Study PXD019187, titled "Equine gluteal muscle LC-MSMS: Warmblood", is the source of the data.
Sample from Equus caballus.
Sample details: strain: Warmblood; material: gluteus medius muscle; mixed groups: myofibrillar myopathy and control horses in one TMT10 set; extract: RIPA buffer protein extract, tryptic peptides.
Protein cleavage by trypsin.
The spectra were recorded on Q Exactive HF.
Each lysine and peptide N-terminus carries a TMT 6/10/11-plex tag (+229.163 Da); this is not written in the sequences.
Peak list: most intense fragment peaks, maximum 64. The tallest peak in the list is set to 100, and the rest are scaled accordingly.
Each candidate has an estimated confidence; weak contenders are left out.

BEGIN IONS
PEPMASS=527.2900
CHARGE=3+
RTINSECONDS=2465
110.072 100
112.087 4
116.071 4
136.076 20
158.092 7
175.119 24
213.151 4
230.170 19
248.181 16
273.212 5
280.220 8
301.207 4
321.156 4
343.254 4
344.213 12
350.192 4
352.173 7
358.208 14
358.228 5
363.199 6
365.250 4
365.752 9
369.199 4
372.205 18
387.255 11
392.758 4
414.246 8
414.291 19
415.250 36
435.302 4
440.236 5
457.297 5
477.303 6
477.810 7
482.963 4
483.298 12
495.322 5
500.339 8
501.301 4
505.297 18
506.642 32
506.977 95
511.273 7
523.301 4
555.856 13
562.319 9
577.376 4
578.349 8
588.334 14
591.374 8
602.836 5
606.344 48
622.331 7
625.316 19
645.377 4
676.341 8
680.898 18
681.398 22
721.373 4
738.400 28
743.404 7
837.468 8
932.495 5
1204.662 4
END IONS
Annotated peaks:
110.072 imm(H)
112.087 imm(R-NH3)
158.092 y1-NH3
175.119 y1
230.170 tag ion
273.212 a1
301.207 b1
352.173 y3-NH3
358.228 b2
363.199 b5-H2O++
369.199 y3
372.205 b5++
440.236 y4
477.303 a3
505.297 b3
511.273 y5
578.349 a4
588.334 b4-H2O
606.344 b4
625.316 y6
721.373 y7-NH3
738.400 y7
743.404 b5
837.468 y8
Call: AGFTHVLNAAHGR (high)
Modified residues: only the fixed ones | Formula: C67[13C]4H111N22[15N]O18 | Monoisotopic mass: 1578.8582 Da | Precursor mass error: -6.3 ppm | Intensity explained: 45% | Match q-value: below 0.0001 | Species: Equus caballus | Measured neutral mass: 1578.848 Da | Stretches of unproven order: H11-G12